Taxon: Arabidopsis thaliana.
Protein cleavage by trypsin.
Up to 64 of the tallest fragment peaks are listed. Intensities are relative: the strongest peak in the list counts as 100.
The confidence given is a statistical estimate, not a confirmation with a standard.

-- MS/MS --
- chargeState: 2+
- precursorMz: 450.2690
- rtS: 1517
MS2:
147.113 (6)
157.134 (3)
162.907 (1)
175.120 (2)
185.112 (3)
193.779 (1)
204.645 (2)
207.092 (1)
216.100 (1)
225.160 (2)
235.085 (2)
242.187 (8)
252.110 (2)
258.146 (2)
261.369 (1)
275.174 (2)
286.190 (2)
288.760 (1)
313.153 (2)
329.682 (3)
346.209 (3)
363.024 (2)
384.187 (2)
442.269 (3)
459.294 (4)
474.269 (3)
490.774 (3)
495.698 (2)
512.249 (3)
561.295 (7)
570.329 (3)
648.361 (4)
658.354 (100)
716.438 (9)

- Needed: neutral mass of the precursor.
  898.523 Da [(m/z − 1.00728) × 2].

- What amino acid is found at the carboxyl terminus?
  K = lysine.

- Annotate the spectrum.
  y1+ +K: 147.113
y2+ +Q: 275.174
y3+ +A: 346.209
y4+ +Q: 474.269
y5+ +S: 561.295
y6+ +P: 658.354
y6++: 329.682
b2+ +LK: 242.187
y2-NH3+: 258.146
b2-NH3+: 225.160
int. SQ: 216.100
int. PSQ: 313.153
int. PSQA: 384.187
int. PSQAQ: 512.249

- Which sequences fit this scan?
  * LKPSQAQK [99%]

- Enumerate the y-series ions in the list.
  y1, y2, y3, y4, y5 and y6.